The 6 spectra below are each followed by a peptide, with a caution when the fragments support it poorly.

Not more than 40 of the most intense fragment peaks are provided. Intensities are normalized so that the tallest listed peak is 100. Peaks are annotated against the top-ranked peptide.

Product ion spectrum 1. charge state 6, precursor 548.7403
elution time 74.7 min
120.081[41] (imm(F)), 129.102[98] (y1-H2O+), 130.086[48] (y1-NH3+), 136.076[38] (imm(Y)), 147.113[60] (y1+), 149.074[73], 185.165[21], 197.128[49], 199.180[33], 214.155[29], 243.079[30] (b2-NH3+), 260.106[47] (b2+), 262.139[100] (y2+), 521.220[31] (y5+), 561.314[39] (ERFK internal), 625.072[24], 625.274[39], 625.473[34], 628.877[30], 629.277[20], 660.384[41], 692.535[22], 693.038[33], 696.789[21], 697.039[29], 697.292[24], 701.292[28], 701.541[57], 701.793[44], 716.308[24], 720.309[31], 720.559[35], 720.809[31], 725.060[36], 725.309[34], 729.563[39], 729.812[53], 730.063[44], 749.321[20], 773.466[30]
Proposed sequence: MQILVERFKPYC[+57.0215]NFDKYDEDHSGDDK, carrying a calcium ion in place of two protons (+37.947 Da) at an undetermined site (0.40)

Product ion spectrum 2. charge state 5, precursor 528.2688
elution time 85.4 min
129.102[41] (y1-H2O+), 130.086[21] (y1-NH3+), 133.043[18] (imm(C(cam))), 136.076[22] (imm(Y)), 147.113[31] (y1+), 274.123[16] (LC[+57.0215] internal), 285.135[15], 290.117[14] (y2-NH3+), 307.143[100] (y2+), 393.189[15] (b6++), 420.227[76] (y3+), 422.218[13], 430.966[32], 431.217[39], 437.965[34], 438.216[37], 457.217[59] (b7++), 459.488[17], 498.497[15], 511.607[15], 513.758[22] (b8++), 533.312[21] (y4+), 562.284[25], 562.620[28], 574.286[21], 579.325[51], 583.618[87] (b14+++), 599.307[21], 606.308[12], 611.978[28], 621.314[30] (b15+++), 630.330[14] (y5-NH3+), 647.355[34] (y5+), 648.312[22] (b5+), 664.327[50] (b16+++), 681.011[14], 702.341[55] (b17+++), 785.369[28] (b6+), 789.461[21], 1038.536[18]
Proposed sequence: [+43.0058]-ADRVYHQLM[+15.9949]GHRPQLENLLC[+57.0215]K (0.75)

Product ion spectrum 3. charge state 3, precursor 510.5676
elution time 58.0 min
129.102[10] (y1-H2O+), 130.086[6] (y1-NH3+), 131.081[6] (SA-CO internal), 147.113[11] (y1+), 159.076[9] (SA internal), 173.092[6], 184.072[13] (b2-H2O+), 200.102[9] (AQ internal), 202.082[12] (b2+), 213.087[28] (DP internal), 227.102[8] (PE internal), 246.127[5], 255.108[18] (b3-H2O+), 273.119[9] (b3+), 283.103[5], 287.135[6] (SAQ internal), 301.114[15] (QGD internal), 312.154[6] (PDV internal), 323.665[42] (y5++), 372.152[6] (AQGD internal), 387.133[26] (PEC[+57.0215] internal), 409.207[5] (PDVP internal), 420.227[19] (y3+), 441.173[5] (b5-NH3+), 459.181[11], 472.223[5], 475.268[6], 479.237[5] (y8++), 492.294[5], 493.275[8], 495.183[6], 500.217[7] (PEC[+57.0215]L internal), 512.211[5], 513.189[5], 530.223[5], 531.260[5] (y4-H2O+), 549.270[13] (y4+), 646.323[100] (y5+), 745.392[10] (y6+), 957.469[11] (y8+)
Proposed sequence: [+43.0058]-ASAQGDPDVPEC[+57.0215]LK (0.90)
Modifications: carbamylation on the N-terminus and carbamidomethylation on C12

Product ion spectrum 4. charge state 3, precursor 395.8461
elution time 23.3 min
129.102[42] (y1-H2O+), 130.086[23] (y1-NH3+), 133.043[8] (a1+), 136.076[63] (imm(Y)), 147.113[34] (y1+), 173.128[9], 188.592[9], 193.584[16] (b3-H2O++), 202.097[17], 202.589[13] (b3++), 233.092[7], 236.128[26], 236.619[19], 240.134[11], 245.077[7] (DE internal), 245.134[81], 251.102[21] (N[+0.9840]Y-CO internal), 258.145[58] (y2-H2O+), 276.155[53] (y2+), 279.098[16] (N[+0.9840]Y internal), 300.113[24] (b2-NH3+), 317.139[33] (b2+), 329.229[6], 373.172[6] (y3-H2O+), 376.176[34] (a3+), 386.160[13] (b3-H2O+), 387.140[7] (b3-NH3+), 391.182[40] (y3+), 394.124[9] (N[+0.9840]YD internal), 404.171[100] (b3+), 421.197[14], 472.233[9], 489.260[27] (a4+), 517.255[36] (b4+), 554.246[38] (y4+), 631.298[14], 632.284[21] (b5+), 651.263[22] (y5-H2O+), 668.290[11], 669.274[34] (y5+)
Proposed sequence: C[+57.0215]RSIN[+0.9840]YDEK (0.95)
Modifications: carbamidomethylation on C1 and deamidation on N5

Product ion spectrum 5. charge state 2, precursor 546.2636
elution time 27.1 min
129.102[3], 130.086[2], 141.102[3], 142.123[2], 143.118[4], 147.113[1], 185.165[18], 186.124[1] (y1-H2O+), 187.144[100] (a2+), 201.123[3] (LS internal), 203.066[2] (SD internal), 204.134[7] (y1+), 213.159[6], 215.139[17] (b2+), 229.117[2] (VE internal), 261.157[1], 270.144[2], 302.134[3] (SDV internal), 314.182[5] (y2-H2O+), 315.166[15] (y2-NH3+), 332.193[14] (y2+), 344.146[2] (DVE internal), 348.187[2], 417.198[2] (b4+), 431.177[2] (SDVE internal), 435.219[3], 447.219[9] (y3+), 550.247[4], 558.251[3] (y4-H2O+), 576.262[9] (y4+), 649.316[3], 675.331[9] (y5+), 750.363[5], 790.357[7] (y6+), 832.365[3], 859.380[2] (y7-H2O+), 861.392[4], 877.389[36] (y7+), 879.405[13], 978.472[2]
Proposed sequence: TLSDVEDQK[+57.0215] (0.50)

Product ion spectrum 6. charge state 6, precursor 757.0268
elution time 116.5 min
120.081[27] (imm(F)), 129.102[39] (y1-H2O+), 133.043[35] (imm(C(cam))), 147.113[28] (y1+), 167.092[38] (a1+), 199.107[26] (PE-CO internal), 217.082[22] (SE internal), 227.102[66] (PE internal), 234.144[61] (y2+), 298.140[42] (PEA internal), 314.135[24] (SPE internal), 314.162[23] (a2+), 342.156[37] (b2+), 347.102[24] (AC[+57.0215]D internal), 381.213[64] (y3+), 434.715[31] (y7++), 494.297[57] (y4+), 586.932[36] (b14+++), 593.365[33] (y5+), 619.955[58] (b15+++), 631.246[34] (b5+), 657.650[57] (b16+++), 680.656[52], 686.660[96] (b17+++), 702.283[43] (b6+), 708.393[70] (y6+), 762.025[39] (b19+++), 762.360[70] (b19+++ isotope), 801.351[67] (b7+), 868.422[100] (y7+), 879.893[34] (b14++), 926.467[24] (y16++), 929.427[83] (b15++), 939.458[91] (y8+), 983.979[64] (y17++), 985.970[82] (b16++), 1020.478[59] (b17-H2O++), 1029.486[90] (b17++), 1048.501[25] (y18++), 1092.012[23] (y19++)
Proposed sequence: H[+57.0215]FSSDAVPHPRFYC[+57.0215]VLSPEASEDDLNRLDSVAC[+57.0215]DVLFSK (0.65) / [+57.0215]-HFSSDAVPHPRFYC[+57.0215]VLSPEASEDDLNRLDSVAC[+57.0215]DVLFSK (0.05)

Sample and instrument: Cleaved with trypsin. MS instrument: Orbitrap Exploris 480 | fragmentation: HCD.